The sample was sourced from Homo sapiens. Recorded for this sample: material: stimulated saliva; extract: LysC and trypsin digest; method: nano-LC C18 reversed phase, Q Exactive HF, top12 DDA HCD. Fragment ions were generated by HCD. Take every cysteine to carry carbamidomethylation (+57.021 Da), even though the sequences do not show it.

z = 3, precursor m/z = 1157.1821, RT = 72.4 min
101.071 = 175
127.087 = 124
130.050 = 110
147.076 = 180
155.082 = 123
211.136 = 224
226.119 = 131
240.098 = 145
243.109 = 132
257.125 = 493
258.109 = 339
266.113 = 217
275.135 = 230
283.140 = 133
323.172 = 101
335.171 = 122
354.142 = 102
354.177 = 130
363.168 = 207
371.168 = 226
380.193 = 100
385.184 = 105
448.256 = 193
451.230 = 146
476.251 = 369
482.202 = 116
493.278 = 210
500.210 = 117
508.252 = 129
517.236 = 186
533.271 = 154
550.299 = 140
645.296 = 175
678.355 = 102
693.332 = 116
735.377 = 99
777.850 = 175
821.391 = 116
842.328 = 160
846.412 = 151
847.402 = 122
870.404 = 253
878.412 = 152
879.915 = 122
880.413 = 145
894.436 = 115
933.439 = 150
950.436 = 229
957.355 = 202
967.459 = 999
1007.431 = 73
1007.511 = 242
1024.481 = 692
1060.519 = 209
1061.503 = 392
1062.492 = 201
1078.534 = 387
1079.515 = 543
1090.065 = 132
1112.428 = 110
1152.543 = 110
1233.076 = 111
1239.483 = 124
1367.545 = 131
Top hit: QGPPLGGQQSQPSAGDGN[Deamidated]QDDGPQQGPPQQGGQQQ
Confidence: less likely
Also possible: QGPPLGGQQSQPSAGDGNQ[Deamidated]DDGPQQGPPQQGGQQQ (less likely); QGPPLGGQQSQPSAGDGNQDDGPQ[Deamidated]QGPPQQGGQQQ (less likely); QGPPLGGQQ[Deamidated]SQPSAGDGNQDDGPQQGPPQQGGQQQ (less likely)
Same sequence; the site is what is uncertain.
Fragment annotation under the best match: {"y9": 967.459, "y10": 1024.481, "y2-H2O": 257.125, "b11-NH3": 1061.503, "b11": 1078.534, "b5-NH3": 476.251, "y2-NH3": 258.109, "y8": 870.404, "y2": 275.135, "y9-NH3": 950.436, "int GGQQ": 371.168, "b3-NH3": 266.113, "b5": 493.278, "b11-H2O": 1060.519, "b4-NH3": 363.168, "y5": 517.236, "y1": 147.076, "a1": 101.071, "y6": 645.296, "b6-NH3": 533.271, "b9-NH3": 846.412, "b10-NH3": 933.439, "int PPQQ": 451.230, "b6": 550.299, "b3": 283.140, "int GGQ": 243.109, "int QP": 226.119, "int PQQ": 354.177, "int PQQGP": 508.252, "int GP-CO": 127.087, "int GP": 155.082, "y5-NH3": 500.210, "y1-NH3": 130.050, "y11": 1152.543, "y3-H2O": 385.184, "int PPQ": 323.172, "b4": 380.193, "b8": 735.377}